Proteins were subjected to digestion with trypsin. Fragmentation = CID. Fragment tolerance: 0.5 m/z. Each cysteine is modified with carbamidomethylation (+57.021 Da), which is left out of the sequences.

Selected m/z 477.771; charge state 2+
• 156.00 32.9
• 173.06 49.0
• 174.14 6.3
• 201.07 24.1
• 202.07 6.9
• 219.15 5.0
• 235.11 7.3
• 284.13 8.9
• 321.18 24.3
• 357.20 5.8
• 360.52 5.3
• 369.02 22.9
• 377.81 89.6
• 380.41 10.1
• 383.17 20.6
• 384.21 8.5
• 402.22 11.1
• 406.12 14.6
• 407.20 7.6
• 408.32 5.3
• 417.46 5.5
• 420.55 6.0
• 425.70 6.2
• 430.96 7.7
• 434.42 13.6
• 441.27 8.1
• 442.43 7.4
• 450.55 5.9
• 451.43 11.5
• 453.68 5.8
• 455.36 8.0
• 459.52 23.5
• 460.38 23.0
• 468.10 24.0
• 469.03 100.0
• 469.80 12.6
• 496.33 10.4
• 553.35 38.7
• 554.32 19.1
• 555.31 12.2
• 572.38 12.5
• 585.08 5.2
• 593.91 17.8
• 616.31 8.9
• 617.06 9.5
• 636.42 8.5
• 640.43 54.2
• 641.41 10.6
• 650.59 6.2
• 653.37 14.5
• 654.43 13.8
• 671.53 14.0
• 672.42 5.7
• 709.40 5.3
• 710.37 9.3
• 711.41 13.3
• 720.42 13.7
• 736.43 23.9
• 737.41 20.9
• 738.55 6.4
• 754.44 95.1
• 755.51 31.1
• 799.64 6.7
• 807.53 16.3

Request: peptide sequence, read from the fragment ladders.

Precursor m/z 477.771 at 2+ works out to 953.527 Da neutral mass.

With water plus a proton (19.018) as the starting point, the y ladder from the C-terminus reads:
y1 156.00: +136.98 = H
y2 284.13: +128.13 = K/Q
y3 383.17: +99.04 = V
y4 496.33: +113.16 = L/I
y5 553.35: +57.02 = G
y6 640.43: +87.08 = S
y7 754.44: +114.01 = N
Step from the last y ion to MH+: 200.09 = a gap that may be A + E, or L/I + S, or T + V (this step gives no order)

The b ions, taken from the N-terminus, build up from a proton (1.007):
b2 201.07: +200.06 = a gap that may be A + E, or L/I + S, or T + V (this step gives no order)
b4 402.22: +201.15 = a gap that may be N + S (this step gives no order)
b6 572.38: +170.16 = a gap that may be A + V, or G + L/I (this step gives no order)
b7 671.53: +99.15 = V
b8 799.64: +128.11 = K/Q
From the last b ion to the whole peptide (MH+ - H2O): 136.88 = H

These singly charged ions give only part of the sequence: [gap 200.06]NSGLV(K/Q)H. Any L could be I.

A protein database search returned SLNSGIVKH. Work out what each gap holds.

SL weighs 200.116, for the gap of 200.06.
The whole peptide comes to 953.529 Da, against 953.527 measured.

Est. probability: 99%
Labelled peaks: y1 156.00 | y2 284.13 | y3 383.17 | y4 496.33 | y5 553.35 | y6 640.43 | y7 754.44 | y7++ 377.81 | y8++ 434.42 | b2 201.07 | b4 402.22 | b6 572.38 | b7 671.53 | b8 799.64 | y7-H2O 736.43 | b5-H2O 441.27 | b7-H2O 653.37 | a2 173.06 | p-H2O++ 469.03 | y6 isotope 641.41 | b7 isotope 672.42 | y7 isotope 755.51